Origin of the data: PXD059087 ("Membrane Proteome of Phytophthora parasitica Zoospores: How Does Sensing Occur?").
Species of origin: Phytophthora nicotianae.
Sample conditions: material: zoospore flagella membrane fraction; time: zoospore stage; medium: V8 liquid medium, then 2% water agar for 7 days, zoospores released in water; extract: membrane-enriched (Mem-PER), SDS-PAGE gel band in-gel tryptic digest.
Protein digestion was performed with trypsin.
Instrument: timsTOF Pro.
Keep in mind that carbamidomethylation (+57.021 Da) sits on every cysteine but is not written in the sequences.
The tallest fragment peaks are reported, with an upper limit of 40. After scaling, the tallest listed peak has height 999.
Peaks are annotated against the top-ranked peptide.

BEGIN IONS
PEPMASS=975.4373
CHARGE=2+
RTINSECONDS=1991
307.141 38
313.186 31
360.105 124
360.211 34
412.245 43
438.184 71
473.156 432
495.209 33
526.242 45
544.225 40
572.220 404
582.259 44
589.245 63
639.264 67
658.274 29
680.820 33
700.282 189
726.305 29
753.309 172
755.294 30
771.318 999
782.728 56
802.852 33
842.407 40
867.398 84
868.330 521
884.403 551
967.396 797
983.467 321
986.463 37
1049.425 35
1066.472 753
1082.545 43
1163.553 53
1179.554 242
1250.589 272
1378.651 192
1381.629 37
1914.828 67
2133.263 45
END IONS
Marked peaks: 307.141: y(2); 313.186: int(QAL); 360.105: int(DED); 438.184: y(3); 473.156: b(4); 495.209: y(4); 544.225: a(5); 572.220: b(5); 639.264: y(6); 680.820: y(13)-H2O^2; 700.282: b(6); 753.309: y(7); 771.318: b(7); 868.330: y(8); 884.403: b(8); 967.396: y(9); 983.467: b(9); 1049.425: y(10)-NH3; 1066.472: y(10); 1082.545: b(10); 1179.554: y(11); 1250.589: y(12); 1378.651: y(13)
Candidate peptides:
- (ac)-ADEDVQALVVDNGSGMCK: 0.99
Mods: acetylation on the N-terminus
Molecular formula: C78H128N22O32S2
Theoretical neutral mass: 1948.8506 Da
Intensity explained: 89%
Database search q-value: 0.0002
Precursor neutral mass: 1948.860 Da